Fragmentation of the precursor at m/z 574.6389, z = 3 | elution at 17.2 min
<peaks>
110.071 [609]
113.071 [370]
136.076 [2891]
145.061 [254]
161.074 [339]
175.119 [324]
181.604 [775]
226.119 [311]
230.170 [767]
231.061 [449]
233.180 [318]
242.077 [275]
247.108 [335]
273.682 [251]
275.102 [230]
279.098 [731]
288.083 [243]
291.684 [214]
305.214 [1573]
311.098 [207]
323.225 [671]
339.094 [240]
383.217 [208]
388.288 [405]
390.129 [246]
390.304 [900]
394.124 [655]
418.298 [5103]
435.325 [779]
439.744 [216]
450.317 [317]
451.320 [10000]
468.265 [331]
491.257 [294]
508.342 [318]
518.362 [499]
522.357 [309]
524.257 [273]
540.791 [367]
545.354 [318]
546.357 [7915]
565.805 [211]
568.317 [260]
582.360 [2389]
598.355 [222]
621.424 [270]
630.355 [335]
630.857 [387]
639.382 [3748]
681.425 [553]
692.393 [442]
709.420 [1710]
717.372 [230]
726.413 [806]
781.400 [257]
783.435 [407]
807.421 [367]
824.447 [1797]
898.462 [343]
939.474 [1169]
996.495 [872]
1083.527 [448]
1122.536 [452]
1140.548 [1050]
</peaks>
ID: (+304.21)-LQYDDGSGMK(+304.21)
How sure: 99%
Runners-up: none close
Formula: C62[13C]14H122N14[15N]4O24S
Precursor error: -0.1 ppm
Matched intensity: 80%
Taxon: Mus musculus
Order not fixed by the main ion series: none
Interpreted peaks:
mz,ion
136.08,imm Y
145.06,int. GS
231.06,int. DD
279.10,int. YD
288.08,int. DDG
291.68,y2 2+
305.21,tag ion
383.22,y5-H2O 2+
390.30,a1
394.12,int. YDD
418.30,b1
451.32,y1
518.36,a2
546.36,b2
582.36,y2
639.38,y3
681.43,a3
692.39,b3-NH3
709.42,b3
726.41,y4
783.44,y5
807.42,b4-NH3
824.45,b4
898.46,y6
939.47,b5
996.50,b6
1083.53,b7
1122.54,b8-H2O
1140.55,b8

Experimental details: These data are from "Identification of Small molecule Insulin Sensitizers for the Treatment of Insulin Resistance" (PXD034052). Sample species: Mus musculus. The digesting enzyme was trypsin. Acquisition: HCD on Orbitrap Eclipse.